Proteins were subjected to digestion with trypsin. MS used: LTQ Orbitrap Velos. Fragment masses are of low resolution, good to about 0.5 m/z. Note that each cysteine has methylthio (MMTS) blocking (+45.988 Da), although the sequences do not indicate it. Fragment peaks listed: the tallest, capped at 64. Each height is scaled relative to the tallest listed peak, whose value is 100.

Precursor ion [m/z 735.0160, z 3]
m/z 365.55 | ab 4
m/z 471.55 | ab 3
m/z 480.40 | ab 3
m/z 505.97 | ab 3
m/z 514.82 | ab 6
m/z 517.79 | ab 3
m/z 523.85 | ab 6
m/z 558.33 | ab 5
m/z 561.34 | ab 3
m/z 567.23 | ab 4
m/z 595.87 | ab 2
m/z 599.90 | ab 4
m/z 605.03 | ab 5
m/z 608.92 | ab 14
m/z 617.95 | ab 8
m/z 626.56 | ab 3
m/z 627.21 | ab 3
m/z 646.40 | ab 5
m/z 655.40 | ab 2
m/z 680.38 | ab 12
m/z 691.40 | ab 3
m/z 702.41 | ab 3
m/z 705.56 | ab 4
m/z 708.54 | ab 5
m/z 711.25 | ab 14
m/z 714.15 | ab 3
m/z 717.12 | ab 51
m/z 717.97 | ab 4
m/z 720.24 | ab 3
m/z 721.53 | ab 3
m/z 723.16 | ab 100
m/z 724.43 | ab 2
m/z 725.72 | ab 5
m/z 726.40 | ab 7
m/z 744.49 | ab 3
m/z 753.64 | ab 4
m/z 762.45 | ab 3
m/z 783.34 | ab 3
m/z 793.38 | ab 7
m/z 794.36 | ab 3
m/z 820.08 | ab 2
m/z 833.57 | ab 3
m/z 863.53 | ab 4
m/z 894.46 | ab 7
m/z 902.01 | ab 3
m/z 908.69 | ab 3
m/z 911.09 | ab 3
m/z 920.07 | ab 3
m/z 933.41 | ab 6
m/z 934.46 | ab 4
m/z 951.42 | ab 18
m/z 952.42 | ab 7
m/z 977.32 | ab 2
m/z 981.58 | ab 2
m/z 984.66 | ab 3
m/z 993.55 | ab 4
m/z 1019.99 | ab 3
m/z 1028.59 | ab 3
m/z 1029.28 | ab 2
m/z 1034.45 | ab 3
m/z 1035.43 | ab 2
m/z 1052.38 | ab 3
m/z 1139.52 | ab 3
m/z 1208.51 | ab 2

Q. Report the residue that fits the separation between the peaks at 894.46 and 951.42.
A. Here the gap is 56.96, a match for glycine (G) with its residue mass of 57.02.

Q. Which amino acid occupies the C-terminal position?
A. Residue: lysine (K).

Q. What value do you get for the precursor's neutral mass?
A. First m/z − 1.00728, then × 3: 2202.026 Da.

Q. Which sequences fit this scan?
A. {"ESSSKGDNATSSTGTIDSIFAK": "99%"}

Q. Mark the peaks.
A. 951.42 y9+, 680.38 y6+, 894.46 y8+, 952.42 y9+ M+1, 793.38 y7+, 1139.52 y11+, 1052.38 y10+, 794.36 y7+ M+1, 977.32 b10+

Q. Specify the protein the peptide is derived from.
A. Hydroxysteroid dehydrogenase-like protein 2 (BEMITA_LOCUS8450, A0A9P0AFU0), residues 286 to 307.

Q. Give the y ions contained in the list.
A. y6, y7, y8, y9, y10 and y11.

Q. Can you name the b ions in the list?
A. b10.